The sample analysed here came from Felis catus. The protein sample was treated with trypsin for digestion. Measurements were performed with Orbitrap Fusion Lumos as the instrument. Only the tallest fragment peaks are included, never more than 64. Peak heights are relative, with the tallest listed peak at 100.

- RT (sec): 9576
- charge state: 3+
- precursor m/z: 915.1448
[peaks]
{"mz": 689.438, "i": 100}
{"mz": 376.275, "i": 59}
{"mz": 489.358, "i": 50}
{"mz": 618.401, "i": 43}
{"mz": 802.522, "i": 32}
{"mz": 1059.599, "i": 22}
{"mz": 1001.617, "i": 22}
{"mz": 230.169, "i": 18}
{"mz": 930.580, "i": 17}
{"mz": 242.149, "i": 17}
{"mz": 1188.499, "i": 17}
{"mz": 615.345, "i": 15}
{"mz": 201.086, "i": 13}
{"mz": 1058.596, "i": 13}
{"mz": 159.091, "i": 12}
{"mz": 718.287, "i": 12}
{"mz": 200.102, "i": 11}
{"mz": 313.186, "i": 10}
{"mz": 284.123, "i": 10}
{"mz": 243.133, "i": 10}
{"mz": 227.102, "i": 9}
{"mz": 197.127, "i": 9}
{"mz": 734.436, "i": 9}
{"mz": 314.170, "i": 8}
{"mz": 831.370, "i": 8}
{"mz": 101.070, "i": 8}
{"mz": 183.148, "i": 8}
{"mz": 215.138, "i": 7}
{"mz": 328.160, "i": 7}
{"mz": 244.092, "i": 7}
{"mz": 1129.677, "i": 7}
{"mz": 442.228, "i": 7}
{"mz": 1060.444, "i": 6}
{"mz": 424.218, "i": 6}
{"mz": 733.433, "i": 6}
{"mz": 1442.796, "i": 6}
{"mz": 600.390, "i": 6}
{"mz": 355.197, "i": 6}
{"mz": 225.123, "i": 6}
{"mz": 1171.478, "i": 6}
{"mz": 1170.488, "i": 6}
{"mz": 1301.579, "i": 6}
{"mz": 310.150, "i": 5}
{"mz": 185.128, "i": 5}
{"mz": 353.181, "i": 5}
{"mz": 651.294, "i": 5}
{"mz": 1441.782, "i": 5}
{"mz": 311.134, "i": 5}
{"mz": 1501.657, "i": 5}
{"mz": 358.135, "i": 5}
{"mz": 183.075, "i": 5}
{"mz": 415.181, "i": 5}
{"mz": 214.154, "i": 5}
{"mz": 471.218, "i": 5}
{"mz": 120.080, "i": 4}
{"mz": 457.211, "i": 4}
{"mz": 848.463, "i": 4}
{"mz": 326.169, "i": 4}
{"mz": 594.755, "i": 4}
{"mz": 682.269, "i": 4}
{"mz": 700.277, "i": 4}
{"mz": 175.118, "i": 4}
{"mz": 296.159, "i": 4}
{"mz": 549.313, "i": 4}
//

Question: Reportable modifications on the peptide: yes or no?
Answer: Yes, it has a TMT 6/10/11-plex tag on K23.

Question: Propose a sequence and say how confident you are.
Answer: LEGDSTDLNDQIAELQAQIAELK(+229.16), almost certain

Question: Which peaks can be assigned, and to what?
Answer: y1 = 376.275, y2 = 489.358, y3 = 618.401, y4 = 689.438, y5 = 802.522, y6 = 930.580, y7 = 1001.617, y8 = 1129.677, b2 = 243.133, b4 = 415.181, b7 = 718.287, b8 = 831.370, b10 = 1060.444, b11 = 1188.499, b12 = 1301.579, b14 = 1501.657, y3-18 = 600.390, b2-18 = 225.123, b7-18 = 700.277, b11-18 = 1170.488, b11-17 = 1171.478, a2 = 215.138, int. AE-18 = 183.075, int. IA = 185.128, int. QA = 200.102, int. AE = 201.086, int. QI-28 = 214.154, int. QI = 242.149, int. DQ = 244.092, int. IAE-18 = 296.159, int. QIA = 313.186, int. IAE = 314.170, int. QAQ = 328.160, int. NDQ = 358.135, int. QIAE = 442.228, int. LNDQ = 471.218, immonium Q = 101.070, cleaved tag = 230.169

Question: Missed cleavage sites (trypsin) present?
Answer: None were missed.